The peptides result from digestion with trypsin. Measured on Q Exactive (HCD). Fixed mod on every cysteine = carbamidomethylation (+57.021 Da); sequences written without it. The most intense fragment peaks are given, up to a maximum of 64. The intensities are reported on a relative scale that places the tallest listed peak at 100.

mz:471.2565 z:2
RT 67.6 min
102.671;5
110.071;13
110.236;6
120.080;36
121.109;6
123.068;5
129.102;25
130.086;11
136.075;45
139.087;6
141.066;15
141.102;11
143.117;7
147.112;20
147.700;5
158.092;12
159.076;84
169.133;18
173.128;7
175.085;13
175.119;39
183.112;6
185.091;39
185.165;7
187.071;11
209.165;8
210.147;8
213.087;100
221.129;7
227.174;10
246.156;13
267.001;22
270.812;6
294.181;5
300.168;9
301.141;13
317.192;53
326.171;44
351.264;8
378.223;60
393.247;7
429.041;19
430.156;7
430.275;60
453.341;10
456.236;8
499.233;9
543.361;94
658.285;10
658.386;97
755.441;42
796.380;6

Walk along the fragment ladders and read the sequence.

The precursor m/z of 471.2565 at charge 2+ translates to a neutral mass of 940.498 Da.

y series, read from the C-terminus, starting from water plus a proton (19.018):
y1 175.119: +156.101 = R
y2 246.156: +71.037 = A
y3 317.192: +71.036 = A
y4 430.275: +113.083 = L/I
y5 543.361: +113.086 = L/I
y6 658.386: +115.025 = D
y7 755.441: +97.055 = P
Beyond the last y ion, up to the whole peptide (MH+): 186.06 = possibly W, or A + D, or E + G

Sequence with mass gaps: [gap 186.06]PDLLAAR. Each L may be isoleucine.

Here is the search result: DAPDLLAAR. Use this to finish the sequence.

DA weighs 186.064, for the gap of 186.06.
Its calculated mass is 940.498 Da, and the precursor gives 940.498.

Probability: 99%
Fragment annotation: 175.119: y1 | 246.156: y2 | 317.192: y3 | 430.275: y4 | 543.361: y5 | 658.386: y6 | 755.441: y7 | 378.223: y7^2 | 187.071: b2 | 158.092: y1-NH3 | 300.168: y3-NH3 | 159.076: a2 | 185.091: int. PD-CO | 213.087: int. PD | 227.174: int. LL | 326.171: int. PDL